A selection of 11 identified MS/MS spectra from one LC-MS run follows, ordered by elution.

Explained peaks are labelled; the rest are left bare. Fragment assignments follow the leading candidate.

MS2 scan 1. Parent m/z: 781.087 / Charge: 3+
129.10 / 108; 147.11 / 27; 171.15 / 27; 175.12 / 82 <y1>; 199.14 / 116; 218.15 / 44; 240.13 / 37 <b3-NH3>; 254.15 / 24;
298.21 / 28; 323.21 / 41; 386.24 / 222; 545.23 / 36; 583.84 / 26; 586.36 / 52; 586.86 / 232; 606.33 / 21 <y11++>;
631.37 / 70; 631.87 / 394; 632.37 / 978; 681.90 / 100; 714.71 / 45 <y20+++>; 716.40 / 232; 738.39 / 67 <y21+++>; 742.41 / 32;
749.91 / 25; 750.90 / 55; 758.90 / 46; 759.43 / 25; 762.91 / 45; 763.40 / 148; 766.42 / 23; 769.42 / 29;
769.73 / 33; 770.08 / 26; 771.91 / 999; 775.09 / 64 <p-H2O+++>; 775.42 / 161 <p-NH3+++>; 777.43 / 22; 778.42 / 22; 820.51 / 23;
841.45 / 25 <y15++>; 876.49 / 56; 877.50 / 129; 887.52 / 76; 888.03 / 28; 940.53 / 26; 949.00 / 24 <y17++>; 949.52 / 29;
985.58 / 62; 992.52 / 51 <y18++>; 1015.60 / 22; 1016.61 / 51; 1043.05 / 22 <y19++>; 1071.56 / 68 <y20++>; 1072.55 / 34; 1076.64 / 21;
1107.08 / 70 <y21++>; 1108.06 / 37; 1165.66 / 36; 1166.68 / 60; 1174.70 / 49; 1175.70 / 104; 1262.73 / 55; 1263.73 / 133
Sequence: KAGTSSKEELVPVRDGEQAALR, probability 90%
Molecular formula: C98H169N31O35
From protein: DNA topoisomerase (Amuc_0898, B2UQJ6)
Protein positions: 464-485
Organism: Akkermansia muciniphila
Observed mass: 2340.239 Da

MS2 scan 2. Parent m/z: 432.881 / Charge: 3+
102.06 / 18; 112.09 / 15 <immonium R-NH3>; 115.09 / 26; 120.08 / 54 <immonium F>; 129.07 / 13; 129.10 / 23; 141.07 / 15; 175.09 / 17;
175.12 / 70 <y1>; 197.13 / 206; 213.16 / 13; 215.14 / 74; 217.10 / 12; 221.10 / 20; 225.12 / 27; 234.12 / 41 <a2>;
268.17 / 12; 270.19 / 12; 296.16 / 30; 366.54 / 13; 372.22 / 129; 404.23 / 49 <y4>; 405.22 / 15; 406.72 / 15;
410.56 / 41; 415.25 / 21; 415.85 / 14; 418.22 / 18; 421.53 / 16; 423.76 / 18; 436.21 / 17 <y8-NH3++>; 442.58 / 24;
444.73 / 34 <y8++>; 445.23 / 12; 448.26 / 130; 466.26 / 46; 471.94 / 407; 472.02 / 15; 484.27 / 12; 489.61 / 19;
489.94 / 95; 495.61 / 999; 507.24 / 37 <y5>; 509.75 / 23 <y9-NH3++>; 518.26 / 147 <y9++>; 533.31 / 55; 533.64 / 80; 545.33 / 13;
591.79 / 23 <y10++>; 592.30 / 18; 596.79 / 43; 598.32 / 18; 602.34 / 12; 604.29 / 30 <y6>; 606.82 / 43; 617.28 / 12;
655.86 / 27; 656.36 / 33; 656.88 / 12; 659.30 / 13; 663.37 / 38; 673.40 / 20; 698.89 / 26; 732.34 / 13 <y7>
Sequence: NFFRQPCGTAR, probability 90%
Molecular formula: C56H85N19O15S
From protein: beta-N-acetylhexosaminidase (Amuc_1924, B2UNM1)
Protein positions: 350-360
Organism: Akkermansia muciniphila
Observed mass: 1295.621 Da

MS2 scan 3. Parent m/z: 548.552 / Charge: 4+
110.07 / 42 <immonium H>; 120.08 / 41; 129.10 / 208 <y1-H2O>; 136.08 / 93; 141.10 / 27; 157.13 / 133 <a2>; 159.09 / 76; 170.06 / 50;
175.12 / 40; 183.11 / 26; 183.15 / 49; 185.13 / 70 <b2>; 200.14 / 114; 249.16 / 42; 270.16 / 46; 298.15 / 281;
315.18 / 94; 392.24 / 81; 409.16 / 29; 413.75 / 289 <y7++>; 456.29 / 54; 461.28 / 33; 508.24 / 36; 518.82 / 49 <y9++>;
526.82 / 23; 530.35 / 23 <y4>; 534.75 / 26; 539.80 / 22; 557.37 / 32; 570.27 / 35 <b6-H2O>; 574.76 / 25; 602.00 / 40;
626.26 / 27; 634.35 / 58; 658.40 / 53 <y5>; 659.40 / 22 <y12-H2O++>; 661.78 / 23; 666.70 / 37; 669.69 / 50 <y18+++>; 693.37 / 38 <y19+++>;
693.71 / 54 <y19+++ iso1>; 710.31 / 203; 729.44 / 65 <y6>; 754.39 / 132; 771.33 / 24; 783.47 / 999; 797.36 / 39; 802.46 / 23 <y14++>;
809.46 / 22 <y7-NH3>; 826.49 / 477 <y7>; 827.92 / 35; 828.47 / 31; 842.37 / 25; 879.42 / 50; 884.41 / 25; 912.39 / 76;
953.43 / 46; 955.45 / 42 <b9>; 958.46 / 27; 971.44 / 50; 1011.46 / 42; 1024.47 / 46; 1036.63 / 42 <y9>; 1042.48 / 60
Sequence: LAGNTMHMVLSPLPAQQRVK, probability 90%
Molecular formula: C95H163N29O26S2
From protein: Translation initiation factor IF-3 (infC, B2UMJ5)
Protein positions: 170-189
Organism: Akkermansia muciniphila
Observed mass: 2190.179 Da

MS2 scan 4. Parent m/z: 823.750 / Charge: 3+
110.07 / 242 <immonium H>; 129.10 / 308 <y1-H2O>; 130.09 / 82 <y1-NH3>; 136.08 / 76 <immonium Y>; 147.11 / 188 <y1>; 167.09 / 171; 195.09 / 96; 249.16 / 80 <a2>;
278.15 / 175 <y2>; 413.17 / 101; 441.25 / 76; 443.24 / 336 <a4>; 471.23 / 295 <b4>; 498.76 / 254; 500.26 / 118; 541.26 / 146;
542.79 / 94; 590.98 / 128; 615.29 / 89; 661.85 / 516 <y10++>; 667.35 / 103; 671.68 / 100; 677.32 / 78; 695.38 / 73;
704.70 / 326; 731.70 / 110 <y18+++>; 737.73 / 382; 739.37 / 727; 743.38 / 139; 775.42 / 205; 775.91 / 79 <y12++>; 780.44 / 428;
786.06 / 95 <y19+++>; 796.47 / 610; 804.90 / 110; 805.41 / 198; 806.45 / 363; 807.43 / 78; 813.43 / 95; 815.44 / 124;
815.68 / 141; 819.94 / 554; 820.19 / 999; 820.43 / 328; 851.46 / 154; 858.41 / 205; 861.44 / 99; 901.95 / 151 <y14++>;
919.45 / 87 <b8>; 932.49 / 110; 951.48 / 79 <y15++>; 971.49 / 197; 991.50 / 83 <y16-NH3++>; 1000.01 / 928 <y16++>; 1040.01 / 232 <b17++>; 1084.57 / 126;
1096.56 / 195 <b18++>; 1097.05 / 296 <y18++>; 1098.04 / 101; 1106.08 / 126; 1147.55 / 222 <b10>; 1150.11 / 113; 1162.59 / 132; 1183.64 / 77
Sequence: LYGHPVHDIDQRQYLNELMK, probability 90%
Molecular formula: C110H169N31O32S
From protein: Ribonuclease R (rnr, B2UQL2)
Protein positions: 511-530
Organism: Akkermansia muciniphila
Observed mass: 2468.228 Da

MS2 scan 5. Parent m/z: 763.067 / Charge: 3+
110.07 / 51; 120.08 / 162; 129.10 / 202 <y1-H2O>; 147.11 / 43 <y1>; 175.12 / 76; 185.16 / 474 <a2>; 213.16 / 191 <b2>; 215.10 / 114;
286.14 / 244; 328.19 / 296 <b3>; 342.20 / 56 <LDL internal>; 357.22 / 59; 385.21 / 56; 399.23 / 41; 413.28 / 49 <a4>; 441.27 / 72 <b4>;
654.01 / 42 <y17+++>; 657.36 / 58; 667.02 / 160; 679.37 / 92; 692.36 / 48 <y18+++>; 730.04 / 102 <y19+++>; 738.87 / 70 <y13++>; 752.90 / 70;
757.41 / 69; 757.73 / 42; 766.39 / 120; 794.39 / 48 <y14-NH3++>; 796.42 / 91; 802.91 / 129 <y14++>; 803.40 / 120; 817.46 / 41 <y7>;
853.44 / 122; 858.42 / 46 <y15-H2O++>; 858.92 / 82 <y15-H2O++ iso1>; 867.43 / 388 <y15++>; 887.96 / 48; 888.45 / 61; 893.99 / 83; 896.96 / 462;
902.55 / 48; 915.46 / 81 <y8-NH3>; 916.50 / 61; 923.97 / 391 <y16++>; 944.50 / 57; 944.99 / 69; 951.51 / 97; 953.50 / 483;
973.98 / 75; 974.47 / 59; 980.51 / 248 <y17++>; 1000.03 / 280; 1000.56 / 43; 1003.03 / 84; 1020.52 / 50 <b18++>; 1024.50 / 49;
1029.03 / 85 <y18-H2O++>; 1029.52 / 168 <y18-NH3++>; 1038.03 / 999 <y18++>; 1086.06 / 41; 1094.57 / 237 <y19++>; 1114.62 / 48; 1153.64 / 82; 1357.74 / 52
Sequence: VLDLLEQSTEARDRVEANTK, probability 99%
Molecular formula: C95H163N29O36
From protein: 2-amino-3-ketobutyrate coenzyme A ligase (kbl, B2ULD3)
Protein positions: 289-308
Organism: Akkermansia muciniphila
Observed mass: 2286.179 Da

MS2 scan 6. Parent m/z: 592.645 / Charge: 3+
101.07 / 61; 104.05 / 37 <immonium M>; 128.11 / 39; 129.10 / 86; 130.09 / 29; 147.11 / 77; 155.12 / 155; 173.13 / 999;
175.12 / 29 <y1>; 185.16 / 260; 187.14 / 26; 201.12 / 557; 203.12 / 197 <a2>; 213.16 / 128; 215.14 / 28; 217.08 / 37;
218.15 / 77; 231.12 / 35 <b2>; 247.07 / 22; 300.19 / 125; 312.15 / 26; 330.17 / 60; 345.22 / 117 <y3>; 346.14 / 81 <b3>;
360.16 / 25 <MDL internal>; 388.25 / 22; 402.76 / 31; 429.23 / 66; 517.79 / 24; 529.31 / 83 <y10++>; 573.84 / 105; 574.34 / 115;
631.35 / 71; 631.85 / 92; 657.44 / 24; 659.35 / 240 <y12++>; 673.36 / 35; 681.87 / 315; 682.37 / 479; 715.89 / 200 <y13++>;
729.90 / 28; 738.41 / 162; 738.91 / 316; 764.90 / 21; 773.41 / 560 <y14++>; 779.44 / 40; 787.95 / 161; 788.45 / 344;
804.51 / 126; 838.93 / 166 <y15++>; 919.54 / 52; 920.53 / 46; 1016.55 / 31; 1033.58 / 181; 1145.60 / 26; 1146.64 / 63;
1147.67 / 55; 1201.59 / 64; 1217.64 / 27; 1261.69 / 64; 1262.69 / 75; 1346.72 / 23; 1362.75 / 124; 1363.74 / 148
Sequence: VMDLMESGALRLDGLR, probability 90%
Molecular formula: C74H130N22O24S2
From protein: RNA helicase (Amuc_0452, B2UNH8)
Protein positions: 135-150
Organism: Akkermansia muciniphila
Observed mass: 1774.913 Da
Likely interfering peptide: TVVITDINDFRLGLAK, 3+, precursor 592.34. Ions: 147.11 y1, 201.12 b2, 218.15 y2, 300.19 b3, 388.25 y4, 657.44 y6, 804.51 y7, 919.54 y8, 1033.58 y9, 1261.69 y11, 1362.75 y12

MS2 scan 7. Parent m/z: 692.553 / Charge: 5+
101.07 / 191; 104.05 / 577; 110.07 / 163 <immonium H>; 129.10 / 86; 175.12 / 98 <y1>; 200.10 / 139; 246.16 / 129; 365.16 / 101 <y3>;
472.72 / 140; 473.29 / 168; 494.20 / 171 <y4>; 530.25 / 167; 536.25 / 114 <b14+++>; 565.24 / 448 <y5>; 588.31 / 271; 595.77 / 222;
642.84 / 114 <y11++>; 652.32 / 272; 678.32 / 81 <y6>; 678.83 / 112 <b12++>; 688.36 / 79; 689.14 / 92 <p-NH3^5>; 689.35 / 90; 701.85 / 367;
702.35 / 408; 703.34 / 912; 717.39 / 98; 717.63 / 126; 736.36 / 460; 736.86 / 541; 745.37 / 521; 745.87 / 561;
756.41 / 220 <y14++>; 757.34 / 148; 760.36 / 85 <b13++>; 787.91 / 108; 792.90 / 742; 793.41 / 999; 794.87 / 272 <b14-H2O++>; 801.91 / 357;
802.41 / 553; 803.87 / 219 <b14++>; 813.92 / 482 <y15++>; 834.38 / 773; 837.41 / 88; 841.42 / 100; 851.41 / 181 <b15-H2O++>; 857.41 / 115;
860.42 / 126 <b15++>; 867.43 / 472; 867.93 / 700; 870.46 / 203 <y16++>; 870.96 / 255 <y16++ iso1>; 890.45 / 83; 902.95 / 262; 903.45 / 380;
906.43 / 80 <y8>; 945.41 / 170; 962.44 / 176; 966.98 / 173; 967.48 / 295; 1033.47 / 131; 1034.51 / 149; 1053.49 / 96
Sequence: PGSFVHLHNHTEYSLLDGAVHIKDLIAECSR, probability 90%
Molecular formula: C153H236N44O46S
From protein: DNA polymerase III subunit alpha (Amuc_0374, B2UNA1)
Protein positions: 2-32
Organism: Akkermansia muciniphila
Observed mass: 3457.729 Da
Likely interfering peptide: GNRENWPGAAHLVSIMAQMDDNIAR, 4+, precursor 692.34. Ions: 246.16 y2, 588.31 y5, 703.34 y6, 757.34 b6, 834.38 y7, 962.44 y8, 1033.47 y9, 1053.49 b10

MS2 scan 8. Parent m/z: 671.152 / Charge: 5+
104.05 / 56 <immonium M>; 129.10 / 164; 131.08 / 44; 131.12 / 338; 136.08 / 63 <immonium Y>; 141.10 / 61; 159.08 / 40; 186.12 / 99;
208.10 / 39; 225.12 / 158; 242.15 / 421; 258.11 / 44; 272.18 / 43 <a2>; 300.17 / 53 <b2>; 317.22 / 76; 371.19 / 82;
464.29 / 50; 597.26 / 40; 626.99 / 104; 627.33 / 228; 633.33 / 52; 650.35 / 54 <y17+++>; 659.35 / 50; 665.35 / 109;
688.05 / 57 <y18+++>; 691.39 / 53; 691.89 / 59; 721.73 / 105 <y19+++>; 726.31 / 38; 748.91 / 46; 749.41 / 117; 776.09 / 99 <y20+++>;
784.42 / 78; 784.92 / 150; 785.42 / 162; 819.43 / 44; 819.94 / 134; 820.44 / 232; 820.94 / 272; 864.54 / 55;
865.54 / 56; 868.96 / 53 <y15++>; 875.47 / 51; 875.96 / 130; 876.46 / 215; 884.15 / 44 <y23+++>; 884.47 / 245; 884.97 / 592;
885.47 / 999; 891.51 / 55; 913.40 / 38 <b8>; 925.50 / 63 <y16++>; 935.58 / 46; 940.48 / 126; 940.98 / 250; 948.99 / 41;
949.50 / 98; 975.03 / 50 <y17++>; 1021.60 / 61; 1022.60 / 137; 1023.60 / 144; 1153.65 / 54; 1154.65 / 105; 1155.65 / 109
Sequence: LWSAEDPNLYTLVLTLKRDGKTEEMVSSR, probability 90%
Molecular formula: C147H239N39O48S
From protein: beta-galactosidase (Amuc_0824, B2UQC2)
Protein positions: 366-394
Organism: Akkermansia muciniphila
Observed mass: 3350.724 Da
Likely interfering peptide: LQEAADNLMSAGKTLFGKI, 3+, precursor 669.69. Ions: 242.15 b2, 317.22 y3, 371.19 b3, 464.29 y4, 1021.60 y10

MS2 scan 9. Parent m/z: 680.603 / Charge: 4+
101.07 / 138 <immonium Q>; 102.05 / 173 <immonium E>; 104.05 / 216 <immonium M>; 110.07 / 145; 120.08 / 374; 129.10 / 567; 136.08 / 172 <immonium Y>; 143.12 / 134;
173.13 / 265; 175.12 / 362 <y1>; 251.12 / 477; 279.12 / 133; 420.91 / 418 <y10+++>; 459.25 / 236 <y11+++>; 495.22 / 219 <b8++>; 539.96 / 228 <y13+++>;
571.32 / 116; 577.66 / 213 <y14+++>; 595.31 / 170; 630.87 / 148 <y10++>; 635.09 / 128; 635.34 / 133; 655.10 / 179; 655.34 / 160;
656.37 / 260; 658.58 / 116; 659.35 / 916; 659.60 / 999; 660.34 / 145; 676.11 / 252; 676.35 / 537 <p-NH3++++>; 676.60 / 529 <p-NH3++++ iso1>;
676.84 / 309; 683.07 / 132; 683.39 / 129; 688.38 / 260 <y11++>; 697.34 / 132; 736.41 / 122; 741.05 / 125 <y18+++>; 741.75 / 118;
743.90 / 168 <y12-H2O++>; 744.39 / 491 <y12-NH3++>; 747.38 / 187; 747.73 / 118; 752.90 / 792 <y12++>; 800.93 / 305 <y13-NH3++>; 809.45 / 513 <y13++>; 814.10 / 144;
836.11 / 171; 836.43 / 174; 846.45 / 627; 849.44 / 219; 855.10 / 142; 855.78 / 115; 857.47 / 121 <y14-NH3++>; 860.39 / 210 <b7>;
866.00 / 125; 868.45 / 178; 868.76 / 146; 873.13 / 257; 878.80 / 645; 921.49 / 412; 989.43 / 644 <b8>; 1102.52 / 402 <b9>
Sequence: VNERTMEELLEDYNRLIAQARR, probability 90%
Molecular formula: C114H191N37O38S
From protein: Dihydrolipoamide acetyltransferase component of pyruvate dehydrogenase complex (Amuc_0885, B2UQI3)
Protein positions: 308-329
Organism: Akkermansia muciniphila
Observed mass: 2718.383 Da

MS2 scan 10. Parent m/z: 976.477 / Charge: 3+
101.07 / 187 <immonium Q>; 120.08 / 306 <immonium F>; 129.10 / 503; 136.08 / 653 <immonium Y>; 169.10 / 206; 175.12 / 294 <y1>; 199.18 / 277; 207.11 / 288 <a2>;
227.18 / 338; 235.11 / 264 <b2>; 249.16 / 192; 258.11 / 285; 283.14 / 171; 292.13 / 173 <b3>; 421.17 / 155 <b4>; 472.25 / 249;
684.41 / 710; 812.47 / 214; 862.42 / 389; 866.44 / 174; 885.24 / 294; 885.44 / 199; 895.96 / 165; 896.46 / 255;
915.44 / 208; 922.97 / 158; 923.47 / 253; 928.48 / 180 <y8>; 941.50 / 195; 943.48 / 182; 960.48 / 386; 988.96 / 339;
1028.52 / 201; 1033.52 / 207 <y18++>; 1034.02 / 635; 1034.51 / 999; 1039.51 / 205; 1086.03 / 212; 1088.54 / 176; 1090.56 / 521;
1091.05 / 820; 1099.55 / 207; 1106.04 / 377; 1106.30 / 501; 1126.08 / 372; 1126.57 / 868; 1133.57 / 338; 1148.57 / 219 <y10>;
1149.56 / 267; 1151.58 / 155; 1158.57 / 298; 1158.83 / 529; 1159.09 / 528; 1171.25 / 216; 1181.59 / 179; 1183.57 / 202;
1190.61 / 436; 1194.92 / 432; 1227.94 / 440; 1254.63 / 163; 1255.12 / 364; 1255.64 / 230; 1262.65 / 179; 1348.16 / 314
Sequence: YAGEEQALFENLAETLGYHANKTAMR, probability 90%
Molecular formula: C128H195N35O42S
From protein: DUF2851 family protein (Amuc_1121, B2UR62)
Protein positions: 206-231
Organism: Akkermansia muciniphila
Observed mass: 2926.409 Da

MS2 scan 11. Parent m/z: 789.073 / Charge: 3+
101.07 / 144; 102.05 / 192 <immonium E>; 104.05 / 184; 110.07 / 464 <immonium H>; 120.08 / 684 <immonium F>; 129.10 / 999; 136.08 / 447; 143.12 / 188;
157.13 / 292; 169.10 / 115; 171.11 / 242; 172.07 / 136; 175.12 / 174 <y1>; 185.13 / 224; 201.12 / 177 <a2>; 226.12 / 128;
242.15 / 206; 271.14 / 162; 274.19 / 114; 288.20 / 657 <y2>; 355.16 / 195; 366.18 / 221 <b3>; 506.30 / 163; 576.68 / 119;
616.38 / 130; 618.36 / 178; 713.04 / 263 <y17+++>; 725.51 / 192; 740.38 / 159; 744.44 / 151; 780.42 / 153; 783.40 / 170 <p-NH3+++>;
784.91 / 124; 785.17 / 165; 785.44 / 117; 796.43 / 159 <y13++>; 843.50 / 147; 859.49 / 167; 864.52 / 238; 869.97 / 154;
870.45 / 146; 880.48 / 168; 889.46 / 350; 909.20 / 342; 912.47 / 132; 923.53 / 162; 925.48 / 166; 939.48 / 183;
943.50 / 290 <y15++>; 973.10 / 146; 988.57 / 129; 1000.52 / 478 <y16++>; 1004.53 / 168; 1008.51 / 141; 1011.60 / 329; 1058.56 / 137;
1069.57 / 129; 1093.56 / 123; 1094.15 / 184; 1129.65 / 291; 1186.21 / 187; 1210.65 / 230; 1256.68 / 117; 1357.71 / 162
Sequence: DIHNFFLDRLNSIFTEDIR, probability 90%
Molecular formula: C107H161N29O32
From protein: site-specific DNA-methyltransferase (cytosine-N(4)-specific) (Amuc_0325, B2UMV9)
Protein positions: 209-227
Organism: Akkermansia muciniphila
Observed mass: 2364.197 Da

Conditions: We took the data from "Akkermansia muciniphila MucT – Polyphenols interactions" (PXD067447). Taxonomy: Akkermansia muciniphila ATCC BAA-835. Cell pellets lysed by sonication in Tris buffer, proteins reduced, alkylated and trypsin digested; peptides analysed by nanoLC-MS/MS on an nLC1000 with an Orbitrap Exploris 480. Sample conditions: strain: MucT (ATCC BAA-835); material: cells; medium: basal medium; treatment: vehicle control; time: 21 h. Digested with trypsin. Spectra were acquired by HCD fragmentation; the instrument was Orbitrap Exploris 480.